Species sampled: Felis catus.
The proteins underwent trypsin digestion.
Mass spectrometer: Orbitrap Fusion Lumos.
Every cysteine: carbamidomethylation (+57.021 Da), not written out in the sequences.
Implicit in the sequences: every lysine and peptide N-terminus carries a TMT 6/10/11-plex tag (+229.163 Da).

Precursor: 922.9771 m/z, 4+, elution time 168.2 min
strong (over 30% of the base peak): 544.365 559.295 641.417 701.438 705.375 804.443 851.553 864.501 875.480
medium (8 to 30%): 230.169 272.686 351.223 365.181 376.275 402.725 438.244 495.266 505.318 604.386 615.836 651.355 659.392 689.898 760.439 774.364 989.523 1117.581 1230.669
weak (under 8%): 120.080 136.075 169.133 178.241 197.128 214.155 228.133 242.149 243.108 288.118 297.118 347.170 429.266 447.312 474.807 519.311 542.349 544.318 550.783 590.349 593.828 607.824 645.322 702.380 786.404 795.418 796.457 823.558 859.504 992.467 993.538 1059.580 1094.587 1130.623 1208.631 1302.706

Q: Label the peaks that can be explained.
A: imm(F) (120.080), imm(Y) (136.075), int. PV-CO (169.133), int. PV (197.128), int. QL-CO (214.155), int. VQ (228.133), whole tag (230.169), int. QL (242.149), int. NQ (243.108), int. ATD (288.118), y_4²⁺ (351.223), y_1 (376.275), y_2 (505.318), b_3 (519.311), b_4 (590.349), y_3 (604.386), y_4 (701.438), b_5 (705.375), b_6 (804.443), y_5 (864.501), b_7 (875.480), b_8 (989.523), y_6 (993.538), y_7 (1094.587), b_9 (1117.581), y_8 (1208.631), b_10 (1230.669)

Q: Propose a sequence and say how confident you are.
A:
1. AFAADVANQLATDAVQIFGGSGFNTEYPVEK: very high

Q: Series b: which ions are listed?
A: b3, b4, b5, b6, b7, b8, b9 and b10.

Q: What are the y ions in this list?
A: y1, y2, y3, y4, y5, y6, y7 and y8.

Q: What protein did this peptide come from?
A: Medium-chain specific acyl-CoA dehydrogenase, mitochondrial (ALDH1A3, A0ABI7Y1A1), residues 419 to 449.

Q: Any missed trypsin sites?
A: Count: 0.